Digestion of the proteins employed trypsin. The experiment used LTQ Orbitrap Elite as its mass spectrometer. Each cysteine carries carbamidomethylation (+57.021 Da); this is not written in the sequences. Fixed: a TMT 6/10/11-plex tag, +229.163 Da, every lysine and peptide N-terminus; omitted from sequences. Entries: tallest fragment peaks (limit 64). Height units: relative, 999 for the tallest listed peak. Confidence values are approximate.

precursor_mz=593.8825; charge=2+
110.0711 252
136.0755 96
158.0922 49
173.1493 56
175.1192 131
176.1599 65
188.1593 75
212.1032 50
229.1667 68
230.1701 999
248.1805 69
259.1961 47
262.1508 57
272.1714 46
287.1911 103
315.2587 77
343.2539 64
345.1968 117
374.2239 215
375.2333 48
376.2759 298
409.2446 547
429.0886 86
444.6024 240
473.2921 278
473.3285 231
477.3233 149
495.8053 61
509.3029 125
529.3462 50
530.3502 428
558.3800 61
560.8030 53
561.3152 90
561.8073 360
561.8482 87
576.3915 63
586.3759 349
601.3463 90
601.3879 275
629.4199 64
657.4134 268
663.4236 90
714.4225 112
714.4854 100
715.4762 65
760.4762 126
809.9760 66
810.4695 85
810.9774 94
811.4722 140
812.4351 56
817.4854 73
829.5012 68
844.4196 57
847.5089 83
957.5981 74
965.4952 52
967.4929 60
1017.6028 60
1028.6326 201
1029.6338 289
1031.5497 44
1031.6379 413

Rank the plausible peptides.
GSVLAGPK
Chance of being right: 99%
Not ruled out: nothing close

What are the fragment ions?
230.1701 is tag ion, 530.3502 is y3, 586.3759 is b4, 376.2759 is y1, 473.2921 is b3, 601.3879 is y4, 657.4134 is b5, 473.3285 is y2, 374.2239 is b2, 287.1911 is b1, 629.4199 is a5, 558.3800 is a4, 259.1961 is a1